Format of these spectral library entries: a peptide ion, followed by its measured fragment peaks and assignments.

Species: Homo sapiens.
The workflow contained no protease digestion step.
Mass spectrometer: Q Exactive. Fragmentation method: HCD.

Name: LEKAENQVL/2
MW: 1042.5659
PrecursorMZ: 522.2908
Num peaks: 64
73.085 5
84.045 13 imm(E-H2O)
86.097 100 imm(L/I)
101.071 12 imm(Q)
102.056 12 imm(E)
129.066 3
129.102 17
132.102 81 y1+
157.134 5
159.076 7
187.071 9
203.139 44
215.139 19 a2+
231.171 17 y2+
243.109 7 NQ internal
243.134 20 b2+
312.641 5
321.645 21
351.693 38
356.175 3
370.170 10
389.686 3
390.184 10
393.213 14
398.692 19 b7-NH3++
401.234 3 y7++
402.685 3
407.208 31 b7++
411.690 19
420.696 11
425.717 3
433.211 20
434.235 20
434.731 5
442.216 3
442.744 8
447.210 22
456.218 10
458.201 5
498.292 6
504.233 6
512.759 5
545.233 13
554.259 8
571.290 14
612.276 3
636.308 3
670.348 6
685.347 8 b6+
702.377 7
778.368 6
795.398 3 b7-H2O+
796.376 25 b7-NH3+
801.453 9 y7+
812.394 9
813.408 50 b7+
822.374 18
840.384 31
856.453 3
867.395 3
883.422 8
911.422 31
912.437 17
913.456 6 y8-NH3+
Assignment confidence: probable, 95%

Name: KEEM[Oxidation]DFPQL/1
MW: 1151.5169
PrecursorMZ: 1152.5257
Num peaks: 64
84.081 7 imm(K-NH3)
86.097 2 imm(L/I)
88.481 3
120.949 4
128.050 3
128.060 7
129.102 3
147.102 3
226.119 6
227.102 3
258.144 2 b2+
286.151 4
340.186 2
357.213 25 y3+
374.100 3
387.188 2 b3+
405.215 2
410.139 3 M[Oxidation]DF internal
470.225 5 b4-CH4SO+
482.301 3
484.216 3
493.172 3
503.146 3
504.283 11 y4+
521.166 3
534.219 5 b4+
539.182 5 EM[Oxidation]DF internal
566.188 4
567.247 3
576.228 5
585.250 8 b5-CH4SO+
603.245 4
631.239 6 b5-H2O+
648.308 2
649.249 22 b5+
657.369 3
668.221 3
675.298 6
676.302 8
704.326 4
714.306 6
732.319 38 b6-CH4SO+
750.311 3
768.322 11 a6+
778.307 10 b6-H2O+
788.383 3
789.386 6
796.317 71 b6+
829.372 3 b7-CH4SO+
864.494 3
893.368 3 b7+
917.443 5
957.425 7 b8-CH4SO+
1021.434 11 b8+
1030.531 2
1039.437 4
1048.522 3
1049.539 2
1070.513 5
1088.527 100 p-CH4SO+
1133.593 19
1134.560 13
1135.509 6 p-NH3+
1176.681 2
Assignment confidence: secure, 99%

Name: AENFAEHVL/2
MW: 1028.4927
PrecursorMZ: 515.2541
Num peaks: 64
72.082 54 imm(V)
73.066 20
75.045 35
84.045 13 imm(E-H2O)
84.081 13
86.097 100 imm(L/I)
87.056 16 imm(N)
101.060 6
101.071 11
102.055 27 imm(E)
110.072 9 imm(H)
113.060 10
116.071 7
118.087 12
120.081 16 imm(F)
129.055 8
129.091 7
129.102 18
131.070 70
132.102 30 y1+
136.076 7
147.102 78
149.081 57
155.081 15
173.092 75 a2+
185.116 9
187.072 10
187.095 7
187.144 12
189.087 8
189.124 9
201.087 55 b2+
203.127 60
205.107 16
215.139 9
217.082 19
221.138 19
223.118 16
228.134 9
229.118 7
234.124 12
243.133 8
267.108 6
272.173 7
277.165 18
315.130 17 b3+
338.146 11 AEH internal
355.161 11
368.230 18 y3+
371.237 8
437.215 12 AEHV internal
497.272 12 y4+
534.304 7
568.310 26 y5+
584.281 8
599.257 13
614.289 9
621.337 6
698.322 18
714.424 8
715.374 15 y6+
727.372 19
829.417 28 y7+
840.464 9
Assignment confidence: secure, 99%

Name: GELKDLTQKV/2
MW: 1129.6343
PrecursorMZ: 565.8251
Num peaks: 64
84.045 7 imm(E-H2O)
84.081 20 imm(K-NH3)
86.097 32 imm(L/I)
101.071 7 imm(Q)
102.055 5 imm(E)
104.071 4
110.072 5
118.086 4 y1+
120.081 2
129.102 100
132.102 7
136.076 3
141.066 7
147.113 2
159.076 16 a2+
173.092 4
187.071 29 b2+
201.088 4
229.119 3 DL internal
229.155 4 y2-NH3+
230.113 3 TQ internal
239.151 4
240.134 15
242.186 7 LK internal
243.134 3 EL internal
246.181 22 y2+
257.161 3 QK internal
276.180 2
294.181 2
300.155 4 b3+
357.212 4 y3-NH3+
358.211 3 TQK internal
374.240 3 y3+
416.253 5 y7++
463.790 2 y8-H2O++
472.794 19 y8++
475.288 6 y4+
489.767 3
507.286 2 b9++
516.292 15
543.275 7 b5+
556.819 8 p-H2O++
557.317 10 p-NH3++
571.343 2 y5-NH3+
586.320 3
588.375 4 y5+
656.360 8 b6+
686.372 2 y6-NH3+
699.401 3
703.398 13 y6+
714.411 3
722.358 2
723.356 3
739.402 5 b7-H2O+
757.409 10 b7+
827.496 3
831.494 10 y7+
835.439 3
836.448 5
844.390 4
867.455 4 b8-H2O+
885.469 14 b8+
943.467 3
944.578 6 y8+
Assignment confidence: secure, 99%